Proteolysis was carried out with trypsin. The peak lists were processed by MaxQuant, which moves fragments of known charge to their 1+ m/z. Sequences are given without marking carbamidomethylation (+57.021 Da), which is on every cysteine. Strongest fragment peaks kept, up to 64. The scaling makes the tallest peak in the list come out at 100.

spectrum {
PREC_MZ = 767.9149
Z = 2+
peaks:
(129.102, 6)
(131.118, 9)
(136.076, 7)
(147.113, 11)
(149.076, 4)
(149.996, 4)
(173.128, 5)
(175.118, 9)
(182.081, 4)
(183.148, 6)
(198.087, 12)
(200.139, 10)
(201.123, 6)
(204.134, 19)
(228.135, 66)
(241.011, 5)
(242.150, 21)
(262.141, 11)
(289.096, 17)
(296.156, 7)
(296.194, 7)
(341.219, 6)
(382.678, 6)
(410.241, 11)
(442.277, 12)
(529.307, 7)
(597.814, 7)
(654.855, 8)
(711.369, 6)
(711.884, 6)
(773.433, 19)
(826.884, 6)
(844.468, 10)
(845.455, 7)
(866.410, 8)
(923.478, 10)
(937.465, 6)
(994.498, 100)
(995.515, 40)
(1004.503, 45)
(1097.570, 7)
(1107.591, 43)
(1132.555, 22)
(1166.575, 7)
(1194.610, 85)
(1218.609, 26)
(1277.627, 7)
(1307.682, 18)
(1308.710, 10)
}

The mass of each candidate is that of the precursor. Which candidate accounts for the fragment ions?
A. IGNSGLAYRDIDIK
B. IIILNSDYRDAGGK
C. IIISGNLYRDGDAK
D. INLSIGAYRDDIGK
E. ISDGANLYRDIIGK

Best fit: D

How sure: secure
Marked peaks: 129.102 [y1-H2O] | 136.076 [imm(Y)] | 147.113 [y1] | 173.128 [internal LS-CO] | 200.139 [a2] | 201.123 [internal LS] | 204.134 [y2] | 228.135 [b2] | 242.150 [internal IGA] | 341.219 [b3] | 410.241 [b4-H2O] | 597.814 [y11^2+] | 711.369 [y13^2+] | 937.465 [y8] | 994.498 [y9] | 1107.591 [y10] | 1194.610 [y11] | 1218.609 [b11] | 1307.682 [y12]